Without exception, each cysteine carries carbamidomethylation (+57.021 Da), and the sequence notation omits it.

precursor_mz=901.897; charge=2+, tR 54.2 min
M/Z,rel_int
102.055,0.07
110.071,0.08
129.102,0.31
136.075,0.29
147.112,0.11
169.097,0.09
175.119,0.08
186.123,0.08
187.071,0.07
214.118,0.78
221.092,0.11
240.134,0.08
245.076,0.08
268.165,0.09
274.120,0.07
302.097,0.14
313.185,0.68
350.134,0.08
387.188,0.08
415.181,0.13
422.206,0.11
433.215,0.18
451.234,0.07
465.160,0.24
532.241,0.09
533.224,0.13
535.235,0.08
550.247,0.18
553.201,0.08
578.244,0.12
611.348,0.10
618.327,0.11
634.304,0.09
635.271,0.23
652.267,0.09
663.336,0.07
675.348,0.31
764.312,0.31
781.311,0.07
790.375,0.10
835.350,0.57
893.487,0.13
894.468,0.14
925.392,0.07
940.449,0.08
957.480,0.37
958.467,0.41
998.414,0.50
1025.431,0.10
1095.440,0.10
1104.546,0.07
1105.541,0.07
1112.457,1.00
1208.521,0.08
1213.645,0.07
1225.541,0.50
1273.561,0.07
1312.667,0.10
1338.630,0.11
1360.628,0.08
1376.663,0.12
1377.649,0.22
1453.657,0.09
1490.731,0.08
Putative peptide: YGEDLLNYAESDNSGR
Match probability: 99%
Modified residues: none | Elemental formula: C75H111N21O31 | Calculated mass: 1801.7755 Da | Bond coverage: 11 of 15 | Residues the ladder does not order: Y1-G2, S11-D12, N13-G15
Ions assigned: 175.119 [y1] | 433.215 [y4] | 635.271 [y6] | 764.312 [y7] | 835.350 [y8] | 998.414 [y9] | 1112.457 [y10] | 1225.541 [y11] | 1338.630 [y12] | 1453.657 [y13] | 221.092 [b2] | 350.134 [b3] | 465.160 [b4] | 578.244 [b5] | 1095.440 [y10-NH3] | 1208.521 [y11-NH3] | 550.247 [a5] | 187.071 [internal GE] | 245.076 [internal ED] | 302.097 [internal GED] | 415.181 [internal GEDL] | 102.055 [imm E] | 136.075 [imm Y]

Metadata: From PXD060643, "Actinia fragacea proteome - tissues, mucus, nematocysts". Material from Actinia fragacea was analysed. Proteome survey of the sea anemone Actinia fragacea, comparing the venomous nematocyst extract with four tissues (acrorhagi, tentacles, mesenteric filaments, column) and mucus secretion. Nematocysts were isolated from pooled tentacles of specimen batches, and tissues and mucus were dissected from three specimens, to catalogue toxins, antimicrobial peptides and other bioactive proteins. Conditions of this sample: material: nematocysts; extract: SDT buffer protein extract, trypsin digest. enzyme=trypsin. Instrument | Q Exactive HF.